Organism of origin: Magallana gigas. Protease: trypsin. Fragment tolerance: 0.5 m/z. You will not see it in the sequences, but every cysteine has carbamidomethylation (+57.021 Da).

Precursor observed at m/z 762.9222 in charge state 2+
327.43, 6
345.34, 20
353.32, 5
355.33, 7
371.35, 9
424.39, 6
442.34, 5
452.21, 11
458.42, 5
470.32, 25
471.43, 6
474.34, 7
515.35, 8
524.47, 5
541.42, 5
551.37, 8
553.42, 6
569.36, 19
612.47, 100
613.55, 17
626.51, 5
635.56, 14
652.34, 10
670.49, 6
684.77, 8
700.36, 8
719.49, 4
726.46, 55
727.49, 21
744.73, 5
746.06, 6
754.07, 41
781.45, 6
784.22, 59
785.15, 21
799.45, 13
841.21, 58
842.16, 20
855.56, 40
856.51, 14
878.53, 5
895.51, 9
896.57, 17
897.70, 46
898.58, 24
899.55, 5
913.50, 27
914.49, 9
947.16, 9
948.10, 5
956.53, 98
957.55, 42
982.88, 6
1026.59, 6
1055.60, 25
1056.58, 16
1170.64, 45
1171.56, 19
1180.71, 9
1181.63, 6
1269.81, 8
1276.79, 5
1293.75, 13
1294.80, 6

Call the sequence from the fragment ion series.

The neutral mass of the precursor (m/z 762.9222, 2+) is 1523.830 Da.

y ladder as read from the C-terminus, with water plus a proton (19.018) as the base:
y 345.34: +326.32 = possibly Y + Y
y 458.42: +113.08 = L/I
y 515.35: +56.93 = G
y 612.47: +97.12 = P
y 726.46: +113.99 = N
y 855.56: +129.10 = E
y 956.53: +100.97 = T
y 1055.60: +99.07 = V
y 1170.64: +115.04 = D
y 1269.81: +99.17 = V
From the final y ion to the full peptide (MH+): 255.03 = a gap that could be R + V

b ladder (N-terminus first), start = proton (1.007):
b 355.33: +354.32 = a gap, not read here
b 470.32: +114.99 = D
b 569.36: +99.04 = V
b 670.49: +101.13 = T
b 799.45: +128.96 = E
b 913.50: +114.05 = N
b 1180.71: +267.21 = a gap, not read here
b 1293.75: +113.04 = L/I
How far from the last b ion to MH+ minus water? 213.08 = a gap that could be G + R, or N + V

Sequence with mass gaps: {255.03}VDVTENPGLL{213.08}. Mass does not tell L from I, so L stands for either.

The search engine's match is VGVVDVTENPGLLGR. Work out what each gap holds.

255.03 Da is VGV, whose residues add up to 255.158.
213.08 Da is GR, whose residues add up to 213.123.
Total: 1523.831 Da calculated, 1523.830 Da from the precursor.

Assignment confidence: confident
Ions assigned:
- 345.34: y3
- 458.42: y4
- 515.35: y5
- 612.47: y6
- 726.46: y7
- 855.56: y8
- 956.53: y9
- 1055.60: y10
- 1170.64: y11
- 1269.81: y12
- 635.56: y12(2+)
- 355.33: b4
- 470.32: b5
- 569.36: b6
- 670.49: b7
- 799.45: b8
- 913.50: b9
- 1180.71: b12
- 1293.75: b13
- 626.51: y12-H2O(2+)
- 452.21: b5-H2O
- 551.37: b6-H2O
- 652.34: b7-H2O
- 781.45: b8-H2O
- 895.51: b9-H2O
- 896.57: b9-NH3
- 1276.79: b13-NH3
- 442.34: a5
- 541.42: a6
- 754.07: precursor-H2O(2+)
- 471.43: b5 13C
- 613.55: y6 13C
- 727.49: y7 13C
- 856.51: y8 13C
- 914.49: b9 13C
- 957.55: y9 13C
- 1056.58: y10 13C
- 1171.56: y11 13C
- 1181.63: b12 13C
- 1294.80: b13 13C